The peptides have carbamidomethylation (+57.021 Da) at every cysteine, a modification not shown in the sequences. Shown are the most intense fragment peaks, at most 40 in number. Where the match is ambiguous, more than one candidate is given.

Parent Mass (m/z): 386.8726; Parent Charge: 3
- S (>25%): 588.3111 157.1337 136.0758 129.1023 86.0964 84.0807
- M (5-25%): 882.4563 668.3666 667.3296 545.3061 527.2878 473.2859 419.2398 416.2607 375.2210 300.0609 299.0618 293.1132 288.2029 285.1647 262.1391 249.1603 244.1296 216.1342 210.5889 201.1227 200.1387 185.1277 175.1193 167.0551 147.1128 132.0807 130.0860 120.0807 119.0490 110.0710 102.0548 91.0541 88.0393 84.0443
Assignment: YISKYELDK [high, 99%]
Modified residues: none | Formula: C54H83N11O17 | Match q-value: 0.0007 | Species: Homo sapiens | Neutral mass: 1157.596 Da | Order taken from the database: Y1-I2, S3-K4, Y5-E6
Ion assignments:
immonium E-H2O	84.04
immonium K-NH3	84.08
immonium L/I	86.10
immonium D	88.04
immonium E	102.05
y1-H2O	129.10
y1-NH3	130.09
immonium Y	136.08
y1	147.11
internal IS	201.12
internal SK	216.13
y2-H2O	244.13
a2	249.16
y2	262.14
internal YE	293.11
y3	375.22
y5	667.33
y7	882.46

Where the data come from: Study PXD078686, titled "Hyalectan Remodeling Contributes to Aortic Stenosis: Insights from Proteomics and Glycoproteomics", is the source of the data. The sample was sourced from Homo sapiens. Experimental condition: material: aortic valve leaflet; extract: 4 M guanidine hydrochloride extract (core matrisome), deglycosylated. Protein digestion was performed with trypsin. How were the spectra acquired? On Q Exactive HF, using HCD.